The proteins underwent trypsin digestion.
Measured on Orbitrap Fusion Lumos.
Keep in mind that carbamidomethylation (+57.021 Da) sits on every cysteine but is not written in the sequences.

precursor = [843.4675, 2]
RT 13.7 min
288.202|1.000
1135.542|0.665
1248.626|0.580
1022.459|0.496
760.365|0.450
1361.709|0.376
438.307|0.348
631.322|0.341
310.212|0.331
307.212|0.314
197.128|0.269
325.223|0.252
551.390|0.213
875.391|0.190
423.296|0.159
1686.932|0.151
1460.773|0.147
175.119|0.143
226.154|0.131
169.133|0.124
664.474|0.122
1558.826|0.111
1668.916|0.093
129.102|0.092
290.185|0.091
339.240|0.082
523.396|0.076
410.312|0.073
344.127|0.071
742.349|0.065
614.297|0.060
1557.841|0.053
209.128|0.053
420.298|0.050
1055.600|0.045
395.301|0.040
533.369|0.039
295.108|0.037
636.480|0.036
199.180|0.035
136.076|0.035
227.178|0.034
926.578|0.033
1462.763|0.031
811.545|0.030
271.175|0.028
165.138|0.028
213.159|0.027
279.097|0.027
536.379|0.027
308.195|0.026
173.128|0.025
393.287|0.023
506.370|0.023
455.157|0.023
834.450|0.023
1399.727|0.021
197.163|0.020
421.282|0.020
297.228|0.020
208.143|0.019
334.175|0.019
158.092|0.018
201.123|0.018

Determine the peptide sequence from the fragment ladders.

With a charge of 2+, the precursor at m/z 843.4675 amounts to 1684.920 Da as a neutral molecule.

In the y series, reading runs from the C-terminus and begins at water plus a proton (19.018):
y1 175.119: +156.101 = R
y2 288.202: +113.083 = L/I
y(n) 631.322: +343.120 = residues not identified by this step
y(n) 760.365: +129.043 = E
y(n) 875.391: +115.026 = D
y(n) 1022.459: +147.068 = F
y(n) 1135.542: +113.083 = L/I
y(n) 1248.626: +113.084 = L/I
y(n) 1361.709: +113.083 = L/I
y(n) 1460.773: +99.064 = V
y(n) 1557.841: +97.068 = P
How far from the last y ion to MH+? 128.09 = K

Reading from the N-terminal end, the b series starts at a proton (1.007):
b2 226.154: +225.147 = a gap, perhaps K + P
b3 325.223: +99.069 = V
b4 438.307: +113.084 = L/I
b5 551.390: +113.083 = L/I
b6 664.474: +113.084 = L/I
b7 811.545: +147.071 = F
b8 926.578: +115.033 = D

Partial sequence: KPVLLLFDE{343.120}LR. I and L are not distinguished.

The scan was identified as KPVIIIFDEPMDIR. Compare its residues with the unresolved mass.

PMD accounts for the 343.120 gap (calc. 343.120).
Calculated mass 1684.922 Da; observed 1684.920 Da.

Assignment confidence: 0.99
Interpreted peaks:
288.202 → y2
1135.542 → y9
1248.626 → y10
1022.459 → y8
760.365 → y6
1361.709 → y11
438.307 → b4
631.322 → y5
310.212 → int(PVI)
307.212 → b3-H2O
197.128 → int(PV)
325.223 → b3
551.390 → b5
875.391 → y7
423.296 → int(PVII)
1460.773 → y12
175.119 → y1
226.154 → b2
169.133 → int(PV-CO)
664.474 → b6
523.396 → a5
410.312 → a4
344.127 → int(PMD)
742.349 → y6-H2O
614.297 → y5-NH3
1557.841 → y13
209.128 → b2-NH3
420.298 → b4-H2O
636.480 → a6
926.578 → b8
811.545 → b7
271.175 → y2-NH3
213.159 → int(VI)
536.379 → int(PVIII)
308.195 → b3-NH3
421.282 → b4-NH3
297.228 → a3
208.143 → b2-H2O
158.092 → y1-NH3